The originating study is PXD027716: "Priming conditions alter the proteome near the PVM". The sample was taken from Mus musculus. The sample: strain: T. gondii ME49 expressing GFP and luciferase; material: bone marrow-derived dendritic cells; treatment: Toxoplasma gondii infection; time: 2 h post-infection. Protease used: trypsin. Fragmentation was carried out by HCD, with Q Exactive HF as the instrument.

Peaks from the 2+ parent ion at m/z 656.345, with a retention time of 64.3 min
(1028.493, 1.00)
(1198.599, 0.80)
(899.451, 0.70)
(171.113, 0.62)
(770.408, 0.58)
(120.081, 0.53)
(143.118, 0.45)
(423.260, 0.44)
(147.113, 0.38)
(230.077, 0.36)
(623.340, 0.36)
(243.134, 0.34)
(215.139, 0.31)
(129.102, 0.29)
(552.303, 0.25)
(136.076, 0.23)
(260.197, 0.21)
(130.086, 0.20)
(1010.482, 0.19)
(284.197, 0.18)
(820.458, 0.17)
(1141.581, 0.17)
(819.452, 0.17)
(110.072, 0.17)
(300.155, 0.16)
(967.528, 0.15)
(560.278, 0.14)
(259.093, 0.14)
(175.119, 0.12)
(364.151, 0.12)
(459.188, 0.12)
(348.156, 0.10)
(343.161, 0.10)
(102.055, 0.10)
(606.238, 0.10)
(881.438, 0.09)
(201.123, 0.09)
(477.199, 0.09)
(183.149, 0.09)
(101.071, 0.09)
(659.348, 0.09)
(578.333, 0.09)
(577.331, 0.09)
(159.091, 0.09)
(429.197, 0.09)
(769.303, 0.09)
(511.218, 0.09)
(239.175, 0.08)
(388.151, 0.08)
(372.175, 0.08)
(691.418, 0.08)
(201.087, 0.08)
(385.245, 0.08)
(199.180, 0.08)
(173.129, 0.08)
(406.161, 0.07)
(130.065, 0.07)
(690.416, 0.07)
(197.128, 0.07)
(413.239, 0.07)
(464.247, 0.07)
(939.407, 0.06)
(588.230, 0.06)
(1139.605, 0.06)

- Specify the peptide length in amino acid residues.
  11 amino acid residues.

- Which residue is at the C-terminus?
  Lysine, written K.

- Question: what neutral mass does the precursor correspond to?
  The m/z less the proton mass (1.00728), all multiplied by 2, is 1310.675 Da.

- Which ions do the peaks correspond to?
  y_1 +K 147.113, y_2 +L 260.197, y_3 +Y 423.260, y_4 +E 552.303, y_5 +A 623.340, y_6 +F 770.408, y_7 +E 899.451, y_8 +E 1028.493, y_9 +I 1141.581, y_10 +G 1198.599, b_2 +IG 171.113, b_3 +I 284.197, b_4 +E 413.239, y_1-H2O 129.102, y_1-NH3 130.086, y_7-H2O 881.438, y_8-H2O 1010.482, a_2 143.118, a_4 385.245, int. AE 201.087, int. IE-CO 215.139, int. IE 243.134, int. EE 259.093, int. GIE 300.155, int. EFA 348.156, int. AEY 364.151, int. IEE 372.175, int. EEF-H2O 388.151, int. EEF 406.161, int. GIEE 429.197, int. EEFA 477.199, int. FAEY 511.218, immonium E 102.055, immonium F 120.081, immonium Y 136.076

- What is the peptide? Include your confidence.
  {"IGIEEFAEYLK": "99%"}
Probably co-isolated: DNLFEIITTSR (2+, m/z 654.84): y_1 175.119, b_2 230.077, b_3 343.161, y_4 464.247, y_5 577.331, y_6 690.416, y_7 819.452